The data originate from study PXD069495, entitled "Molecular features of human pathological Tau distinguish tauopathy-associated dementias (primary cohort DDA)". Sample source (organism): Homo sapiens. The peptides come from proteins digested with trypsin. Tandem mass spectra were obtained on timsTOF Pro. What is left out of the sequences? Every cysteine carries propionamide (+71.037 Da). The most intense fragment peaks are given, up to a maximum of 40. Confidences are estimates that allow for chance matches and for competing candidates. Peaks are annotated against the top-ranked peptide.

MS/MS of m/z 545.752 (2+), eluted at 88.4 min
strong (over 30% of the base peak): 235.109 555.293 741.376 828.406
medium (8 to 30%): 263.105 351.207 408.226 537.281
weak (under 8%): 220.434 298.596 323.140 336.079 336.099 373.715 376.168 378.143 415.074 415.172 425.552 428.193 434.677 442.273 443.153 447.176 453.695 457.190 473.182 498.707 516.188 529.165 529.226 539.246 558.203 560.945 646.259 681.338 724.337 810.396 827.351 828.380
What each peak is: 351.207 -> y3+, 408.226 -> y4+, 555.293 -> y5+, 741.376 -> y6+, 828.406 -> y7+, 263.105 -> b2+, 810.396 -> y7-H2O+, 235.109 -> a2+
Ranked matches:
1) DFSWFGFGK - high
Calculated mass: 1089.4920 Da
Explained intensity: 62%
Bonds covered: 5 of 8
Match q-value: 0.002
Source protein: Isoform 4 of BDNF/NT-3 growth factors receptor (NTRK2, Q16620-4)
Protein positions: 466-474
Precursor neutral mass: 1089.489 Da